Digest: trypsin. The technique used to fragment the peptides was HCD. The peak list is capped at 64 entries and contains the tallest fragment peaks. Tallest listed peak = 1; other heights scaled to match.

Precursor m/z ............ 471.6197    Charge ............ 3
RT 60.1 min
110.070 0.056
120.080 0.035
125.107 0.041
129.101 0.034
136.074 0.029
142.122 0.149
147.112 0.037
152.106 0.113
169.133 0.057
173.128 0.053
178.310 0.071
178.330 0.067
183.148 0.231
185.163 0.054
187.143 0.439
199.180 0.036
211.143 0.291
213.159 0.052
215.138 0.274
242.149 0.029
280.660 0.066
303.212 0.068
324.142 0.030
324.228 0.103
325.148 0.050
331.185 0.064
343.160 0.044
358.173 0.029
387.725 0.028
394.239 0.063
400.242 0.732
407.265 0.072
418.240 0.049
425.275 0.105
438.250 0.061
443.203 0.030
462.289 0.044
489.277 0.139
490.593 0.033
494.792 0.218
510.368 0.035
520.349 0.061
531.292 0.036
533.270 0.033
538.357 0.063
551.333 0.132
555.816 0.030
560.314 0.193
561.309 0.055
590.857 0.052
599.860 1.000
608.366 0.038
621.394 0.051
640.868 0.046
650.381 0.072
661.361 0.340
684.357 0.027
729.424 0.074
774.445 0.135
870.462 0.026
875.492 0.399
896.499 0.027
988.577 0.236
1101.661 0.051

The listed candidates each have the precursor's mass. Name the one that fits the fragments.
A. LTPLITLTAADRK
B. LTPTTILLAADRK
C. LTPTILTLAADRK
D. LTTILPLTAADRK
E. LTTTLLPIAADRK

Final answer: A, LTPLITLTAADRK. Ion matches (b and y): 21 for A, 11 for B, 13 for C, 13 for D and 9 for E.

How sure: confident, 99%
Labelled peaks: 147.112 = y1 +K, 303.212 = y2 +R, 418.240 = y3 +D, 489.277 = y4 +A, 560.314 = y5 +A, 280.660 = y5^2+, 661.361 = y6 +T, 331.185 = y6^2+, 774.445 = y7 +L, 387.725 = y7^2+, 875.492 = y8 +T, 438.250 = y8^2+, 988.577 = y9 +I, 494.792 = y9^2+, 1101.661 = y10 +L, 551.333 = y10^2+, 599.860 = y11^2+ +P, 400.242 = y11^3+, 650.381 = y12^2+ +T, 215.138 = b2 +LT, 425.275 = b4 +PL, 538.357 = b5 +I, 129.101 = y1-H2O, 590.857 = y11-H2O^2+, 407.265 = b4-H2O, 520.349 = b5-H2O, 621.394 = b6-H2O, 187.143 = a2, 183.148 = int. PL-CO, 211.143 = int. PL, 324.228 = int. PLI